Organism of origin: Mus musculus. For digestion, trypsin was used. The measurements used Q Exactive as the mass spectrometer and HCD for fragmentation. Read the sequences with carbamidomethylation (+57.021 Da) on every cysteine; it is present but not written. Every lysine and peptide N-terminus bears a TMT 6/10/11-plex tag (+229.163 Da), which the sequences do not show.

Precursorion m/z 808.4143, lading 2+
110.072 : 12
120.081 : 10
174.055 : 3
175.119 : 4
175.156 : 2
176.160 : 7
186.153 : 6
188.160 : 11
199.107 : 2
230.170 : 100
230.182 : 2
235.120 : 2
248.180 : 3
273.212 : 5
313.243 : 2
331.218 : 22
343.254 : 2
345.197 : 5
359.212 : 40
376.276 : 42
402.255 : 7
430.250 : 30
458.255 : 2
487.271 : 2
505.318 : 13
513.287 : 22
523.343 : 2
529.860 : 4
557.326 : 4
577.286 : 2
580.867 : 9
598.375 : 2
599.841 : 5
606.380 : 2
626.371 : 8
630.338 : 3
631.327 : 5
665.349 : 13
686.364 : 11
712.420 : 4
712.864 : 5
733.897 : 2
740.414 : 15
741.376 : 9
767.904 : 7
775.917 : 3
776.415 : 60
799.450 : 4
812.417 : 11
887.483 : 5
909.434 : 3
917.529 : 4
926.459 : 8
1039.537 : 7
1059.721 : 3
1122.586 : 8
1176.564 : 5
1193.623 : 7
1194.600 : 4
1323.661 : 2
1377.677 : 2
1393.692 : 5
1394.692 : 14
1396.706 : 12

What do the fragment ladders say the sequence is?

Precursor m/z = 808.4143, charge = 2+, neutral mass = 1614.814 Da.

y series (read from the C-terminus; start 19.018, water plus a proton):
y1 376.276: +357.258 = K(+229.16)
y2 505.318: +129.042 = E
y3 665.349: +160.031 = C(+57.02)
y4 812.417: +147.068 = F
y5 926.459: +114.042 = N
y6 1039.537: +113.078 = L/I
Step from the last y ion to MH+: 576.28 = residues left unassigned

Reading the b ions from the N-terminus, with a proton (1.007) as the start:
b1 359.212: +358.205 = E with the terminal +229.16
b2 430.250: +71.038 = A
b3 577.286: +147.036 = M(+15.99)

The spectrum matches EAM[+15.9949]LNFCEK, whose calculated mass is 1614.815 Da. Telling L from I takes more than these masses.

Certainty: 99%
Interpreted peaks: 120.081: immonium F, 230.170: cleaved tag, 331.218: a1, 359.212: b1, 376.276: y1, 402.255: a2, 430.250: b2, 505.318: y2, 513.287: b3-CH4SO, 577.286: b3, 626.371: b4-CH4SO, 665.349: y3, 740.414: b5-CH4SO, 776.415: parent-CH4SO^2+, 812.417: y4, 887.483: b6-CH4SO, 909.434: y5-NH3, 926.459: y5, 1039.537: y6, 1122.586: y7-CH4SO, 1193.623: y8-CH4SO